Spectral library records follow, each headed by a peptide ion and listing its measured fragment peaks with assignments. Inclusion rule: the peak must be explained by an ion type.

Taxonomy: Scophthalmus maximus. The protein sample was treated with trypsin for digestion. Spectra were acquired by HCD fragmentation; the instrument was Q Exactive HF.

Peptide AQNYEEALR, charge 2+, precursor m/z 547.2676
136.076	11	immonium Y
175.119	33	y1
183.076	32	b2-NH3
200.103	43	b2
314.146	9	b3
359.239	10	y3
488.283	18	y4
617.326	31	y5
780.389	30	y6
877.406	18	y7-NH3
894.432	100	y7
1005.468	15	y8-NH3
Estimated confidence: almost certain, 99%

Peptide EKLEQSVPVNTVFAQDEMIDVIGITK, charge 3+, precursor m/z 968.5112
120.081	99	immonium F
129.102	47	y1-H2O
147.113	33	y1
169.134	19	int VP-CO
197.129	31	int VP
201.125	20	y4-NH3 2+
248.161	43	y2
311.172	24	int PVN
412.220	25	int QSVP
418.266	52	y4
531.352	31	y5
604.323	50	b11-H2O 2+
613.323	44	b11 2+
653.853	32	b12-H2O 2+
745.447	50	y7
796.424	42	b7-H2O
797.416	32	b7-NH3
814.432	100	b7
858.531	29	y8
1010.547	21	b9
1118.618	51	y10
1207.629	19	b11-H2O
1208.613	22	b11-NH3
1225.647	24	b11
1233.633	70	y11
1344.672	23	y12-NH3
1361.699	46	y12
1432.749	59	y13
1579.807	84	y14
Estimated confidence: almost certain, 99%

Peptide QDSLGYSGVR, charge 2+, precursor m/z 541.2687
136.075	3	immonium Y
158.093	1	y1-NH3
173.128	9	int SL-CO
175.118	8	y1
201.123	5	int SL
216.098	5	a2
226.083	10	b2-H2O
227.066	7	b2-NH3
244.093	13	b2
258.145	15	int SLG
313.114	9	b3-H2O
314.096	5	b3-NH3
314.182	1	y3-NH3
331.126	6	b3
331.208	6	y3
376.210	1	y7 2+
401.214	2	y4-NH3
418.241	24	y4
426.197	3	b4-H2O
427.183	5	b4-NH3
483.217	1	b5-H2O
484.203	7	b5-NH3
532.262	75	prec-H2O 2+
581.304	21	y5
620.311	2	y6-H2O
621.303	2	y6-NH3
638.326	100	y6
751.409	18	y7
838.442	38	y8
953.467	13	y9
Estimated confidence: almost certain, 99%

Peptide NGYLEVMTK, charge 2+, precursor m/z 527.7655
129.102	60	y1-H2O
130.086	22	y1-NH3
136.076	90	immonium Y
144.077	25	a2
147.113	35	y1
172.072	43	b2
215.140	16	int LE-CO
243.134	13	int LE
248.162	27	y2
318.107	9	b3-NH3
335.136	33	b3
379.201	16	y3
478.270	26	y4
518.756	18	prec-H2O 2+
589.303	11	y5-H2O
607.309	57	y5
720.396	100	y6
883.455	26	y7
940.478	20	y8
Estimated confidence: almost certain, 99%

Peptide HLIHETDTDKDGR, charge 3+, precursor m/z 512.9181
110.071	100	immonium H
175.119	29	y1
223.155	32	a2
232.141	33	y2
251.150	37	b2
346.173	11	y6 2+
475.260	12	y4
506.913	16	prec-H2O 3+
587.258	15	y10 2+
590.293	12	y5
643.795	17	y11 2+
691.337	17	y6
700.342	13	y12 2+
806.371	17	y7
1036.456	10	y9
Estimated confidence: almost certain, 99%